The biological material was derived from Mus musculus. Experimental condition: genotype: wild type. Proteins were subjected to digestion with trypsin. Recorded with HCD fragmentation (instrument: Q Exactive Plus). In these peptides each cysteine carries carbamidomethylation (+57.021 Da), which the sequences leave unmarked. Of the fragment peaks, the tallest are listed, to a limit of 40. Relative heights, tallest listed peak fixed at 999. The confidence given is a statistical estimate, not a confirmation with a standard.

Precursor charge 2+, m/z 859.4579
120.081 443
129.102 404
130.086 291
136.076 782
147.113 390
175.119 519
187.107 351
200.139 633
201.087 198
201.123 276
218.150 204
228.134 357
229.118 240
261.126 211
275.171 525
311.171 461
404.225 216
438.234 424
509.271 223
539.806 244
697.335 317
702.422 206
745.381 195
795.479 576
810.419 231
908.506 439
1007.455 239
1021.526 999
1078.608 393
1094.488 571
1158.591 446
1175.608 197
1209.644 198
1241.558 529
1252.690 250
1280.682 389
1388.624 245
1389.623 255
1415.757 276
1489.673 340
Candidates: {"FGRYSALIIGMAYGAK": "99%"}
Molecular formula: C80H124N20O20S
Calculated monoisotopic mass: 1716.9021 Da
Share of listed intensity explained: 48%
Backbone bonds with an ion: 8 of 15
From protein: ATP synthase F(0) complex subunit e, mitochondrial (Atp5me, Q06185)
Residues: 13-28
Organism: Mus musculus
Observed mass: 1716.901 Da
Order taken from the database: F1-I8
Peak labels: y1 = 147.113; y2 = 218.150; y3 = 275.171; y4 = 438.234; y5 = 509.271; y7 = 697.335; y8 = 810.419; b8 = 908.506; b10 = 1078.608; b10++ = 539.806; b11 = 1209.644; b12 = 1280.682; y1-H2O = 129.102; y1-NH3 = 130.086; y2-H2O = 200.139; y2-NH3 = 201.123; a12 = 1252.690; imm F = 120.081; imm Y = 136.076
Apparently also in the isolation window: NITFFSTNCVEGTAR, 2+, precursor 858.91. Ions: y1 = 175.119; b2 = 228.134; y4 = 404.225; y9 = 1007.455; y10 = 1094.488; y11 = 1241.558; y12 = 1388.624; y13 = 1489.673